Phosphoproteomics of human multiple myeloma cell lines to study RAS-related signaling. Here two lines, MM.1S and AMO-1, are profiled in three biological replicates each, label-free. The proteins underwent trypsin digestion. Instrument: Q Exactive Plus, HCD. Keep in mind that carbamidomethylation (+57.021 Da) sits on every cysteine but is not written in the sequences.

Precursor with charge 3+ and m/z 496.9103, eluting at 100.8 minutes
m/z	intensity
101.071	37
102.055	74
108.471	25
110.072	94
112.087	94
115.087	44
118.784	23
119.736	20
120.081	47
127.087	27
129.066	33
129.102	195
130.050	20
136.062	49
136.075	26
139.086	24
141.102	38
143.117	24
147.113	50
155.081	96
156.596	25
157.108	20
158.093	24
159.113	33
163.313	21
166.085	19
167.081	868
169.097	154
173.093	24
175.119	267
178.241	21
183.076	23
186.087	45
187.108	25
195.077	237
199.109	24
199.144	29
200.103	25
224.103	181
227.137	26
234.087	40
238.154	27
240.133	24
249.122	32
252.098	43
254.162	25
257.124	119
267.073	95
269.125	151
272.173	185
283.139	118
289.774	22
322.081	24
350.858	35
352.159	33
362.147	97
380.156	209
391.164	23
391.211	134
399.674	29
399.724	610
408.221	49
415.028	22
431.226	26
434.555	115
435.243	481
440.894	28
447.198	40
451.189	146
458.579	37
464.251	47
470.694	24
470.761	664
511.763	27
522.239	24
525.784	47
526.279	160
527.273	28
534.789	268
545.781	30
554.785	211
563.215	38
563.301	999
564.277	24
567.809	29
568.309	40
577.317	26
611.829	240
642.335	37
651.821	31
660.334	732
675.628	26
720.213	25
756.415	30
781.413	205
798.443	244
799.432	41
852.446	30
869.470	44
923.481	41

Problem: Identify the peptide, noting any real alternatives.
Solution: {"VS(ph)PGQAAPAMARPR": "very strong, 99%"}

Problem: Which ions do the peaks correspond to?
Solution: 101.071: imm. Q; 112.087: imm. R-NH3; 127.087: internal PG-CO; 155.081: internal PG; 157.108: y1-H2O; 158.093: y1-NH3; 169.097: b2-H3PO4; 175.119: y1; 186.087: internal GQ; 200.103: internal QA; 240.133: internal AAP; 254.162: y2-H2O; 257.124: internal GQA; 267.073: b2; 272.173: y2; 283.139: internal PGQ; 322.081: internal S(ph)PG; 391.211: y7-NH3++; 399.724: y7++; 408.221: y12+++; 435.243: y8++; 464.251: precursor-H3PO4+++; 470.761: y9++; 526.279: y10-NH3++; 527.273: internal PAMAR; 534.789: y10++; 554.785: y11-NH3++; 563.301: y11++; 611.829: y12++; 781.413: y7-NH3; 798.443: y7; 852.446: y8-NH3; 869.470: y8; 923.481: y9-NH3